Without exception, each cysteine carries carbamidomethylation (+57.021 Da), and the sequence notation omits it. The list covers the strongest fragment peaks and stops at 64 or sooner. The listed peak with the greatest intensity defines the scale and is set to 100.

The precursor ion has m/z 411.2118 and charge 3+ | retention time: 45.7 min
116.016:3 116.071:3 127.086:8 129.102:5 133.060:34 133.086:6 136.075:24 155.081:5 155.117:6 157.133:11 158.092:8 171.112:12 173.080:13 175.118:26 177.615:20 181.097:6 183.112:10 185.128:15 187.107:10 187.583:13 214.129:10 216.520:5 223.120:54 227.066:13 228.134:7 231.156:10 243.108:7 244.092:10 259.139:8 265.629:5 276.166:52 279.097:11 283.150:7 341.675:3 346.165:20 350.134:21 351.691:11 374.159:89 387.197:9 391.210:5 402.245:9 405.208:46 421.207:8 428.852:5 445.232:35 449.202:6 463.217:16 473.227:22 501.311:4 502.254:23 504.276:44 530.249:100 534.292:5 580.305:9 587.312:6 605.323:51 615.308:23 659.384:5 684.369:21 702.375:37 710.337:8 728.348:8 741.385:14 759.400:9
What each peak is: 175.12: y1, 276.17: y2, 405.21: y3, 504.28: y4, 605.32: y5, 702.38: y6, 351.69: y6 2+, 759.40: y7, 214.13: b2, 374.16: b3, 187.58: b3 2+, 473.23: b4, 530.25: b5, 265.63: b5 2+, 728.35: b7, 158.09: y1-NH3, 259.14: y2-NH3, 387.20: y3-H2O, 587.31: y5-H2O, 684.37: y6-H2O, 741.39: y7-H2O, 710.34: b7-H2O, 346.17: a3, 445.23: a4, 502.25: a5, 127.09: internal GP-CO, 155.08: internal GP
Potential peptides: {"RGCVGPTVETR": 0.99}
Mods: only the fixed ones
Monoisotopic mass: 1230.6139 Da
Precursor mass error: -0.3 ppm
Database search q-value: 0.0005
From protein: Thrombospondin-like protein (M1TA62)
Observed mass: 1230.614 Da
Residues the ladder does not order: R1-G2

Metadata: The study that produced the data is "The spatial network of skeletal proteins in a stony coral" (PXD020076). organism=Stylophora pistillata. Experimental condition: material: skeleton (cleaned skeletal powder); treatment: BS3 cross-linking; extract: EDTA-soluble skeletal organic matrix. Proteins were subjected to digestion with trypsin. Instrument = Q Exactive HF.